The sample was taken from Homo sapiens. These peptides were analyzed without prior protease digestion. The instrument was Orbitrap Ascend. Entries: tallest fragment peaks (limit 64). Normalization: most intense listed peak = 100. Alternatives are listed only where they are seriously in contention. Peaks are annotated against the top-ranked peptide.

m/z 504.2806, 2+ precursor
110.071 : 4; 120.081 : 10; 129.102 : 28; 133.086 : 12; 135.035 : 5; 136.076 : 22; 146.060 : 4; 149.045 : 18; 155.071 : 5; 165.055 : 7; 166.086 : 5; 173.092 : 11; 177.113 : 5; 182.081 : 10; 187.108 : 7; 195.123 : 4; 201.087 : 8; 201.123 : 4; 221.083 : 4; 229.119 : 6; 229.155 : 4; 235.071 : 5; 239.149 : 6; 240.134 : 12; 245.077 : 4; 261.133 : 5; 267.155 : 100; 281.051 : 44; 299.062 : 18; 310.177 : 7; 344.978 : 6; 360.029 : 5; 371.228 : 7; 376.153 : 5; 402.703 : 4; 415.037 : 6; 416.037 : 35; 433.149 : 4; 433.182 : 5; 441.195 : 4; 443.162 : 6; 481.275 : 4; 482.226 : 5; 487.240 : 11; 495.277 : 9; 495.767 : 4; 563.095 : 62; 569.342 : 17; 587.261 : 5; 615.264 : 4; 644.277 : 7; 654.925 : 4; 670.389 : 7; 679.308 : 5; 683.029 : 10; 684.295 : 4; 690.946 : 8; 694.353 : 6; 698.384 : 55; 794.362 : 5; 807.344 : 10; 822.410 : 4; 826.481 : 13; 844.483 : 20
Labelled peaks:
136.076: immonium Y
173.092: a2
182.081: y1
201.087: b2
261.133: y4-NH3^2
310.177: y2
495.277: prec-H2O^2
495.767: prec-NH3^2
569.342: b5
670.389: a6
698.384: b6
826.481: b7
Potential peptides:
1) AERLVEKY (90%)
PTMs: none; Theoretical neutral mass: 1006.5447 Da; Error: +1.9 ppm; Intensity explained: 22%; Backbone bonds with an ion: 4 of 7; Protein: Spectrin beta chain, non-erythrocytic 2 (SPTBN2, O15020)